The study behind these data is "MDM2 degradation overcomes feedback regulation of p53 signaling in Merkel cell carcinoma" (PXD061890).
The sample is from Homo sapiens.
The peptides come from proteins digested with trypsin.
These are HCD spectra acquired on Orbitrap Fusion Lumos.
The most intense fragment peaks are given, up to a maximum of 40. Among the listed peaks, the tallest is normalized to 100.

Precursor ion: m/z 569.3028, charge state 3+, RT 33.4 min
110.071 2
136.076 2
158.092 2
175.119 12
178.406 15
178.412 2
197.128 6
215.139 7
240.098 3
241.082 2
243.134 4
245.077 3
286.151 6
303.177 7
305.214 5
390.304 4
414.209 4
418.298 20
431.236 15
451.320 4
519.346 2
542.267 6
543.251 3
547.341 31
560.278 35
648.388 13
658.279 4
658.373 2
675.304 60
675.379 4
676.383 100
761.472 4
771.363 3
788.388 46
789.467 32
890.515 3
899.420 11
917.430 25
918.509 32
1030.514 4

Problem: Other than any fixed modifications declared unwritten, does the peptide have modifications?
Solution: Yes. Present: a TMTpro tag on the N-terminus.

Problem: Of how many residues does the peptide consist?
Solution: Number of residues: 11.

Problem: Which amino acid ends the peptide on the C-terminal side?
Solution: R, that is, arginine.

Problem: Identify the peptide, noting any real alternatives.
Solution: {"[TMTpro]-LEELELDEQQR": 0.99}

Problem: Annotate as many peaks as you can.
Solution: 175.119: y1+, 303.177: y2+, 431.236: y3+, 560.278: y4+, 675.304: y5+, 788.388: y6+, 917.430: y7+, 1030.514: y8+, 418.298: b1+, 547.341: b2+, 676.383: b3+, 789.467: b4+, 918.509: b5+, 158.092: y1-NH3+, 286.151: y2-NH3+, 414.209: y3-NH3+, 542.267: y4-H2O+, 543.251: y4-NH3+, 658.279: y5-NH3+, 771.363: y6-NH3+, 899.420: y7-H2O+, 658.373: b3-H2O+, 390.304: a1+, 519.346: a2+, 648.388: a3+, 761.472: a4+, 890.515: a5+, 215.139: internal EL-CO, 243.134: internal EL, 245.077: internal DE, 305.214: tag ion

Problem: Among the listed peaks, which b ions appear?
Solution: b1, b2, b3, b4 and b5.

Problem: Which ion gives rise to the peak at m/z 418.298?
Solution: The peak at m/z 418.298 is assigned to b1+, which represents the first residue (L), charge 1+.

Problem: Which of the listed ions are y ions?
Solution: y1, y2, y3, y4, y5, y6, y7 and y8.

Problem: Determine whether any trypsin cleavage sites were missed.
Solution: Zero missed sites.